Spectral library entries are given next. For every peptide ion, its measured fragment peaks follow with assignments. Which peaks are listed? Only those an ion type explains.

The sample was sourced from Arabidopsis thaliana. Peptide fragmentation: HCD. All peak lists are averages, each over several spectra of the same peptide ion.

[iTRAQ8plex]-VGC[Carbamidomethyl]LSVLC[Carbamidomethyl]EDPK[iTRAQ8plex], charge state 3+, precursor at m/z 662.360
102.054, 20 <Imm-E>
133.043, 34 <Imm-C(cam)>
274.688, 24 <y2++>
305.209, 35 <intact tag>
404.277, 74 <b1>
405.108, 15 <internal C[Carbamidomethyl]ED>
451.314, 92 <y1>
461.298, 34 <b2>
548.367, 100 <y2>
593.333, 17 <a3>
621.329, 41 <b3>
706.424, 9 <a4>
734.409, 19 <b4>
793.439, 10 <a5>
803.429, 58 <b5-H2O>
821.443, 31 <b5>
902.508, 16 <b6-H2O>
920.517, 17 <b6>
Estimated probability: 99%

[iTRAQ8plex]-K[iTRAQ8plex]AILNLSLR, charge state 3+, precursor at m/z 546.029
158.091, 31 <y1-NH3>
175.118, 100 <y1>
271.174, 13 <y2-NH3>
305.210, 16 <intact tag>
369.254, 47 <b1++>
375.230, 11 <y3>
404.772, 31 <b2++>
461.316, 22 <b3++>
574.876, 27 <b5++>
602.368, 17 <y5>
715.445, 32 <y6>
828.521, 17 <y7>
899.569, 30 <y8>
900.561, 14 <y8 iso1>
Estimated probability: 99%

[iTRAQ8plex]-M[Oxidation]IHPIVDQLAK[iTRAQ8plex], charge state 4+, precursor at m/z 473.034
101.071, 16 <Imm-Q>
110.071, 100 <Imm-H>
351.697, 74 <b3++>
400.224, 19 <b4++>
425.238, 26 <internal PIVD>
451.314, 60 <y1>
452.245, 58 <b1>
456.766, 23 <b5++>
501.331, 27 <b2-CH4SO>
522.351, 30 <y2>
565.328, 32 <b2>
638.390, 31 <b3-CH4SO>
674.392, 11 <a3>
702.389, 33 <b3>
Estimated probability: 99%

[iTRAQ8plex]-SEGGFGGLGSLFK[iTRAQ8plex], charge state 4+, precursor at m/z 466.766
102.054, 13 <Imm-E>
305.207, 21 <intact tag>
392.240, 17 <b1>
451.314, 100 <y1>
578.302, 10 <b3>
598.381, 23 <y2>
617.308, 11 <b4-H2O>
635.327, 42 <b4>
896.433, 21 <b7>
Estimated probability: 99%